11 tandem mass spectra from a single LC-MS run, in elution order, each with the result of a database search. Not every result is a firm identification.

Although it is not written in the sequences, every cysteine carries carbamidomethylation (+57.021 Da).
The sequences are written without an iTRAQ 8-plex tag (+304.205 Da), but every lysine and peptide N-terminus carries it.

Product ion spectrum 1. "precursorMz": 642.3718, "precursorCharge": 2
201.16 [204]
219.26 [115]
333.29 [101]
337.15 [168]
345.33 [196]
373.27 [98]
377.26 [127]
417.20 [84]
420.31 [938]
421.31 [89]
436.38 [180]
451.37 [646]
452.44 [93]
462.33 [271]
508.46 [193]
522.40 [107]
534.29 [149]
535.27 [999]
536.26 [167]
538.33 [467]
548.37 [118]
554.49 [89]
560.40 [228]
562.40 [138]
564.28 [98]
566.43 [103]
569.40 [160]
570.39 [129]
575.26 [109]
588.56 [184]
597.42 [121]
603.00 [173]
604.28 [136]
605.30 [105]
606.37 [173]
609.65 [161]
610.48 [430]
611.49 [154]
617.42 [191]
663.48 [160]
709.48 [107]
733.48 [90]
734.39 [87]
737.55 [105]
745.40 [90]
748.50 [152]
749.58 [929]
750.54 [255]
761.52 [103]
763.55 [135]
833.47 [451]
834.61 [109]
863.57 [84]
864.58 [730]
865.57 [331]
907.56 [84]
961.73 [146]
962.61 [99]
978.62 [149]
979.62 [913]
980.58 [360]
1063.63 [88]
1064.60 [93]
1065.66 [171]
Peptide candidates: unassigned

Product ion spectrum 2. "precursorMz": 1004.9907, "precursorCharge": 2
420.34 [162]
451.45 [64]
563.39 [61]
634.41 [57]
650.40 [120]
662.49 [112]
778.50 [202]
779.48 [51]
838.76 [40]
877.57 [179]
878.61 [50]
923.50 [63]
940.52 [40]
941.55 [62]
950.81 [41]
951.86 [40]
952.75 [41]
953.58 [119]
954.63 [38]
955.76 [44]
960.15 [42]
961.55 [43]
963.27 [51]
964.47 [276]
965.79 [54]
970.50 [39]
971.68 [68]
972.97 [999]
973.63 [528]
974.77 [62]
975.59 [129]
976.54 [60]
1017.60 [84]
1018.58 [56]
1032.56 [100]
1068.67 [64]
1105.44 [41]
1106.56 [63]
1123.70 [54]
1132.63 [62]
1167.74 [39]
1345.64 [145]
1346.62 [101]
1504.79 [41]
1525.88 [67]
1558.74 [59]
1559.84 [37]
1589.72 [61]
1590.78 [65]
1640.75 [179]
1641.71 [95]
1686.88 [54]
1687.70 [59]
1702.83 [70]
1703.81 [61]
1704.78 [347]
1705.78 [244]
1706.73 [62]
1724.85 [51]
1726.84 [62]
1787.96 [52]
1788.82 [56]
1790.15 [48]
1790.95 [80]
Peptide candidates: no confident match

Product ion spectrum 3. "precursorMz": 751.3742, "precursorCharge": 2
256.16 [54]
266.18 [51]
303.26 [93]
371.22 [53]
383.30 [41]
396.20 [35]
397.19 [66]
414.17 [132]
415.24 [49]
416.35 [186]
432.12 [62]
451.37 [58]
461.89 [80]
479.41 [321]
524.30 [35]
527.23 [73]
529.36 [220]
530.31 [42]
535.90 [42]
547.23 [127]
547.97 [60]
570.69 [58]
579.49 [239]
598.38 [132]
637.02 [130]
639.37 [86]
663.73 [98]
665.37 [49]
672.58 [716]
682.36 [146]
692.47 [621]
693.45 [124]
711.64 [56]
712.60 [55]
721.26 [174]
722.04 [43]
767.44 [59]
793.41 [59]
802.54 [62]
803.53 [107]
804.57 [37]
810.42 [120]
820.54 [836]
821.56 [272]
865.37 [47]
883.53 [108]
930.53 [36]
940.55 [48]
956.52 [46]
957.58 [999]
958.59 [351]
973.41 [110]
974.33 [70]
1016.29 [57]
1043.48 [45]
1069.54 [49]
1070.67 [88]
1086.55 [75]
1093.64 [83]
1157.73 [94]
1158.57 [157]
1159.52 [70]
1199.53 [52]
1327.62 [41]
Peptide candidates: unidentified

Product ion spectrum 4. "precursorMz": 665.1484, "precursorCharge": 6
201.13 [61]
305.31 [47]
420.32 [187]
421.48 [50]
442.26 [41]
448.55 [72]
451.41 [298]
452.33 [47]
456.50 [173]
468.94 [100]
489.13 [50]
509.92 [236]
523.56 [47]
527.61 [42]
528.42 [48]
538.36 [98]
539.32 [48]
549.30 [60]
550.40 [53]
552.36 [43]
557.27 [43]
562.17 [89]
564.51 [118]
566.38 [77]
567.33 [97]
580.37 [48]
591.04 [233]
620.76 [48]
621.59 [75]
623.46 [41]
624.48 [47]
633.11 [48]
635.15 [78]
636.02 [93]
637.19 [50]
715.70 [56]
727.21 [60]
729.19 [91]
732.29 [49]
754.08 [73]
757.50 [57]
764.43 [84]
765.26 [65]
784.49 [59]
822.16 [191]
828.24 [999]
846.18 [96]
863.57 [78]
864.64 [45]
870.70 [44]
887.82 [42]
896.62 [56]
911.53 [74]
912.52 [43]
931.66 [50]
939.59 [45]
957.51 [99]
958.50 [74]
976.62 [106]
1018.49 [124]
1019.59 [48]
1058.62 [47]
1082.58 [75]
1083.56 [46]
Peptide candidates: no confident match

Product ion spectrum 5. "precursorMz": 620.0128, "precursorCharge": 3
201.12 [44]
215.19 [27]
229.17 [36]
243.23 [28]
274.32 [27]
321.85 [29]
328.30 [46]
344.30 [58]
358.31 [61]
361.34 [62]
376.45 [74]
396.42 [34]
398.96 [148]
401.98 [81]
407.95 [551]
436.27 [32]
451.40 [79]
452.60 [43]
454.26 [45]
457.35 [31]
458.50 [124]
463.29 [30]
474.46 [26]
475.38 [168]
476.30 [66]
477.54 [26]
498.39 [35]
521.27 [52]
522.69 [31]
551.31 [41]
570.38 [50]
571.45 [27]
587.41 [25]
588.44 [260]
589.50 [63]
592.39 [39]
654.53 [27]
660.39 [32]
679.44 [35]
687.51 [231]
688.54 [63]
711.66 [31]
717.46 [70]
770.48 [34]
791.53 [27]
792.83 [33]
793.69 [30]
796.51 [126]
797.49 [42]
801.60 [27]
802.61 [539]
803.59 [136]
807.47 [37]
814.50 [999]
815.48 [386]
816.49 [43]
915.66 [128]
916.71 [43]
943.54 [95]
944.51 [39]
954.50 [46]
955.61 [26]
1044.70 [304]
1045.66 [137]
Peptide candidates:
#1 MVEERLAHQVSVR [40%]
Matched peaks: y2 at 274.32, y3-17 at 344.30, y3 at 361.34, y7^2 at 398.96, b1 at 436.27, b5^2 or y12^3 at 475.38, y5-18 at 570.38, y5 at 588.44, y5 M+1 at 589.50, y7 at 796.51, y7 M+1 at 797.49, b6-18 at 1044.70, b6-18 M+1 at 1045.66

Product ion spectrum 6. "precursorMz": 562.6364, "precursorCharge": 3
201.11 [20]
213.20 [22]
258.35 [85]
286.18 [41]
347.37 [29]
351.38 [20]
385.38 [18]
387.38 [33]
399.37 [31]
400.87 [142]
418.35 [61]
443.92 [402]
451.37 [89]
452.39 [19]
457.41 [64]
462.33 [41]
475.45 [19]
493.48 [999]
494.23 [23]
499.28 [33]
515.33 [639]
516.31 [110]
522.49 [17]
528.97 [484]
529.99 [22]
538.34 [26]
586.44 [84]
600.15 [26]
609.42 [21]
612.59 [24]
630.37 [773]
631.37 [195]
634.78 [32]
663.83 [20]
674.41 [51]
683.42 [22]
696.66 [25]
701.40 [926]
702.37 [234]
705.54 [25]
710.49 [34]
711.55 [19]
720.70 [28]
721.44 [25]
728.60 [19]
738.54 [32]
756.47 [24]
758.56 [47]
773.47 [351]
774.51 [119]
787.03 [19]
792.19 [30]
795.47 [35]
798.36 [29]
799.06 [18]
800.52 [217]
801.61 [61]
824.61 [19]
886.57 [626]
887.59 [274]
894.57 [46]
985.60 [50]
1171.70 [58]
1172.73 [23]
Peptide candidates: no peptide assigned

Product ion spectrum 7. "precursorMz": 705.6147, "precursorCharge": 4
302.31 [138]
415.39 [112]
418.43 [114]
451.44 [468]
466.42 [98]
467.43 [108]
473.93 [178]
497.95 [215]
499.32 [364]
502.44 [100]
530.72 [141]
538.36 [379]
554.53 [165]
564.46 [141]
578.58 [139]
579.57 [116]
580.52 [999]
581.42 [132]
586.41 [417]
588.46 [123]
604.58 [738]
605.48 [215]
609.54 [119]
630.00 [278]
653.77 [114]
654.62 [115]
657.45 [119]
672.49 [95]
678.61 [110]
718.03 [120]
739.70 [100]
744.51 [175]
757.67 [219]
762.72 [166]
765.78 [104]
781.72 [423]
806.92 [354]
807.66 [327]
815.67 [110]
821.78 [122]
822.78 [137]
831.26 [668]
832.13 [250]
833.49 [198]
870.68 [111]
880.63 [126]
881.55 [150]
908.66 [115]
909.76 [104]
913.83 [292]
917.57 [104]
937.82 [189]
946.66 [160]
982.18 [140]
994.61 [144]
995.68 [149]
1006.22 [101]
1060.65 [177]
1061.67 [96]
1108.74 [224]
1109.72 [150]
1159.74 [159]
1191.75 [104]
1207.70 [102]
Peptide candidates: none found

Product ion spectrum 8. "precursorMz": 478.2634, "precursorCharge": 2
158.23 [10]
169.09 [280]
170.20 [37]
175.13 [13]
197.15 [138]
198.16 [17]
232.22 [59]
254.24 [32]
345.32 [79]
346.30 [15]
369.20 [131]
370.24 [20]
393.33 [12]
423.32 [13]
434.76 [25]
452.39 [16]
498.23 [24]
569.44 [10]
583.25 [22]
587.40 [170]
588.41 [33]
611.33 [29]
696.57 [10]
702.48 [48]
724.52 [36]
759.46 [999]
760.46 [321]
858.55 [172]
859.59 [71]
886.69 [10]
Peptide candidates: unidentified

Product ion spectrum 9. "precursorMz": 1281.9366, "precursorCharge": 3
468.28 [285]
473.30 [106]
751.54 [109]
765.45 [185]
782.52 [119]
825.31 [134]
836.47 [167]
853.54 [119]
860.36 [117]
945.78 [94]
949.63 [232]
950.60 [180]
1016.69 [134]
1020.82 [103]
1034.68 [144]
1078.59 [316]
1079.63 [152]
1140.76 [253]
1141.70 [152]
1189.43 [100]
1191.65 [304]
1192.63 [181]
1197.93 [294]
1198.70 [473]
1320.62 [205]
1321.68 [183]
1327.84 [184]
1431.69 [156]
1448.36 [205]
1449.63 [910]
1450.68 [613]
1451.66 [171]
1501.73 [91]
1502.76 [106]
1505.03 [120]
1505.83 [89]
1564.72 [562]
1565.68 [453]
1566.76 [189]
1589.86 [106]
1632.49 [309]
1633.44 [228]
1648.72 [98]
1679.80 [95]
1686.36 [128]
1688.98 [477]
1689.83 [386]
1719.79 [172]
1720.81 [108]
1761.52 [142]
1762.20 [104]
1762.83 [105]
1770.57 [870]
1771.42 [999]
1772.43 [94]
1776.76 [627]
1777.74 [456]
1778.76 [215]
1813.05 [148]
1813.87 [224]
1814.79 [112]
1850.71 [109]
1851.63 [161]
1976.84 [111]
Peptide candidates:
#1 YLSNAYAREEFASTCPDDEEIELAYEQVAR [99%]
Mass error: -0.2 ppm
Intensity explained: 62%
Bond coverage: 19 of 29
Matched peaks: b1 at 468.28, y4 at 473.30, b10^2 at 751.54, y6 at 765.45, b4 at 782.52, y7 at 836.47, b5 at 853.54, b12^2 at 860.36, y8 at 949.63, y8 M+1 at 950.60, b6 at 1016.69, b15^2 at 1034.68, y9 at 1078.59, y9 M+1 at 1079.63, b17^2 at 1140.76, y10 at 1191.65, y10 M+1 at 1192.63, b18^2 at 1197.93, y11 at 1320.62, y11 M+1 at 1321.68, y12-18 at 1431.69, b22^2 at 1448.36, y12 at 1449.63, y12 M+1 at 1450.68, b10 at 1501.73, b10 M+1 at 1502.76, b23^2 at 1505.03, y13 at 1564.72, y13 M+1 at 1565.68, y28^2 at 1632.49, b11 at 1648.72, y14 at 1679.80, b26^2 at 1686.36, y29^2 at 1688.98, b12 at 1719.79, b12 M+1 at 1720.81, y15 at 1776.76, y15 M+1 at 1777.74

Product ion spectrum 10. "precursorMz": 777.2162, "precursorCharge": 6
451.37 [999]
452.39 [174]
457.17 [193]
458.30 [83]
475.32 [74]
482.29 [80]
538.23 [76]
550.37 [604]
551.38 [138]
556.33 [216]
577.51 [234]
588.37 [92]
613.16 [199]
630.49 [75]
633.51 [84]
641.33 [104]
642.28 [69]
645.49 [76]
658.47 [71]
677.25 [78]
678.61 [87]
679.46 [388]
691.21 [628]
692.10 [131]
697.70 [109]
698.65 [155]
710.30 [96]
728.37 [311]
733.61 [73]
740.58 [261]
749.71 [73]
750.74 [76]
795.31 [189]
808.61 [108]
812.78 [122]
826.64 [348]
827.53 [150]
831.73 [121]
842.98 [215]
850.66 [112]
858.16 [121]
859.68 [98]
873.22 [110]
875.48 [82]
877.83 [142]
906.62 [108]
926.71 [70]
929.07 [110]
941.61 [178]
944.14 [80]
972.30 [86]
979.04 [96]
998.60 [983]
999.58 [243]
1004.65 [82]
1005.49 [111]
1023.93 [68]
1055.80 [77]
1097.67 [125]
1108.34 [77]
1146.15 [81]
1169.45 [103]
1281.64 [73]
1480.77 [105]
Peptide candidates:
#1 GILGYTEDQVVSCDFNSNSHSSTFDAGAGIALNDNFVK [90%]
Mass error: +0.9 ppm
Intensity explained: 35%
Bond coverage: 11 of 37
Matched peaks: y1 at 451.37, y1 M+1 at 452.39, b2 at 475.32, y2 at 550.37, y2 M+1 at 551.38, y7^2 or b8^2 at 577.51, b3 at 588.37, b4 at 645.49, y3-18 at 679.46, b10^2 at 691.21, y11^2 at 733.61, b5 at 808.61, y5 at 926.71, y16^2 at 979.04, b9 at 1281.64

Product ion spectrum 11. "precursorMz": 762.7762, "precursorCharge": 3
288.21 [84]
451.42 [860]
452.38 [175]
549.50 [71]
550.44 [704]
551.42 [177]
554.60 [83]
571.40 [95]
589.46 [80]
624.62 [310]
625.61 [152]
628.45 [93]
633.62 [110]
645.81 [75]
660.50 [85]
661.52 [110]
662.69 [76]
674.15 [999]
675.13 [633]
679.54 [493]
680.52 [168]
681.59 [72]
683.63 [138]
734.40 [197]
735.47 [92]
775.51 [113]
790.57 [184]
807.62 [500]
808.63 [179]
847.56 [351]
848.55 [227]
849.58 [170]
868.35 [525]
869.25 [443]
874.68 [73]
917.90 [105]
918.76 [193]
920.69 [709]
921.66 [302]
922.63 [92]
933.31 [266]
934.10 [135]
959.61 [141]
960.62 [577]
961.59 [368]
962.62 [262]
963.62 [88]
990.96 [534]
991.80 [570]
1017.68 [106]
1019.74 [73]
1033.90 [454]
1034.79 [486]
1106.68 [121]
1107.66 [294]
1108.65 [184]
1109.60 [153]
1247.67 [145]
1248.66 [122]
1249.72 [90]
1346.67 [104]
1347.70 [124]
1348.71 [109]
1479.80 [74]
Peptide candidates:
#1 GFLWELSALTGAWVK [55%]
Matched peaks: y1 at 451.42, y1 M+1 at 452.38, y2 at 550.44, y2 M+1 at 551.42, b9^2 at 661.52, b4-18 or y4-17 at 790.57, y4 at 807.62, b14^2 at 918.76, b11 at 1479.80

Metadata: In terms of species, the sample is from Rattus rattus. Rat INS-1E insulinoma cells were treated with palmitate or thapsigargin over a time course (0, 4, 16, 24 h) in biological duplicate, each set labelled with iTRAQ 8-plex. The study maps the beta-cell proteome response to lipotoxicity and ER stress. Sample conditions: material: INS-1E insulinoma cells; strain: INS-1E. Protease: trypsin. Instrument = LTQ Orbitrap Velos; fragmentation = CID. Fragment m/z values are accurate only to about 0.5.